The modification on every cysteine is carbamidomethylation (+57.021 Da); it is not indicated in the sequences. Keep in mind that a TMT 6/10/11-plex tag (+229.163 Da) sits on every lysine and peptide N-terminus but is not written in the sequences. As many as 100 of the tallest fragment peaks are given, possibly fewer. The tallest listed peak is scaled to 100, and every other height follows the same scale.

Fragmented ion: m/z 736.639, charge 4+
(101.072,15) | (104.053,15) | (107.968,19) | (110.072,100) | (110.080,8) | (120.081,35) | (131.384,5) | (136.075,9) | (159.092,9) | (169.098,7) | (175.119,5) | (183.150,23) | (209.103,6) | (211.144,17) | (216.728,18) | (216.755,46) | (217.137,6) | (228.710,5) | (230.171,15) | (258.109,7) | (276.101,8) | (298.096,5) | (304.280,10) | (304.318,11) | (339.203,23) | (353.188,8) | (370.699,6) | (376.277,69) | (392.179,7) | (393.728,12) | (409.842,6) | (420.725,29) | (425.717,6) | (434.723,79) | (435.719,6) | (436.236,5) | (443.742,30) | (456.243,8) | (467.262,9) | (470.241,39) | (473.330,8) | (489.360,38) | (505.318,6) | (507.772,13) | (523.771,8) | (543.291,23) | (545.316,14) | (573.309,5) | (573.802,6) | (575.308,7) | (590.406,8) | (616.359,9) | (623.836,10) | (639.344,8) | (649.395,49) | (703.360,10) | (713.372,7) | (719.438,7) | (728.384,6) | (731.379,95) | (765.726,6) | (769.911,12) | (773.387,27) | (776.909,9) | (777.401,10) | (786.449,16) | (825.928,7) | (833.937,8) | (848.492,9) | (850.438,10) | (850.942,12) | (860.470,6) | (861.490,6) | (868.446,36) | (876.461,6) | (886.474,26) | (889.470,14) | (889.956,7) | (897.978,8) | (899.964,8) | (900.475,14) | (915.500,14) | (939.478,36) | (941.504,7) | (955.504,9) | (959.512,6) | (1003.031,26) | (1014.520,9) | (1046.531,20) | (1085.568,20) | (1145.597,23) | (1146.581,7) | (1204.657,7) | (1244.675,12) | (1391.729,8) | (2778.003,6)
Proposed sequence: SLDADHAPLQQFFVVMEHCLK
Conf.: confident, 99%
Mods: only the fixed ones; Elemental formula: C127[13C]8H209N31[15N]2O36S2; Explained intensity: 64%; Bonds covered: 18 of 20; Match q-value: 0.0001; From protein: RUN and FYVE domain-containing protein 1 (Rufy1, F1LR42); Location: 140-160; Order not fixed by the main ion series: L2-D3, P8-L9
Marked peaks: 101.072: imm Q, 104.053: imm M, 110.072: imm H, 120.081: imm F, 169.098: internal-AP, 183.150: internal-PL-CO, 209.103: internal-HA, 211.144: internal-PL, 230.171: whole tag, 298.096: internal-HC, 339.203: internal-PLQ, 376.277: y1, 393.728: y4(2+), 425.717: b6-H2O(2+), 434.723: b6(2+), 467.262: internal-PLQQ, 470.241: b7(2+), 489.360: y2, 523.771: y6(2+), 545.316: b3, 573.309: y7(2+), 575.308: b9(2+), 616.359: b4, 639.344: b10(2+), 649.395: y3, 703.360: b11(2+), 713.372: b5-H2O, 731.379: b5, 765.726: b18(3+), 769.911: y10(2+), 776.909: b12(2+), 786.449: y4, 833.937: y11(2+), 850.438: b13(2+), 850.942: b13(2+)+i, 868.446: b6, 876.461: y20(3+), 897.978: y12(2+), 899.964: b14(2+), 915.500: y5, 939.478: b7, 1003.031: y14(2+), 1046.531: y6, 1145.597: y7, 1244.675: y8, 1391.729: y9

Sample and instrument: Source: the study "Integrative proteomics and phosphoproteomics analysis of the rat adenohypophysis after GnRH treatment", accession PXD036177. Taxonomy: Rattus norvegicus. Cleaved with trypsin. MS/MS on Q Exactive HF, fragmentation by HCD.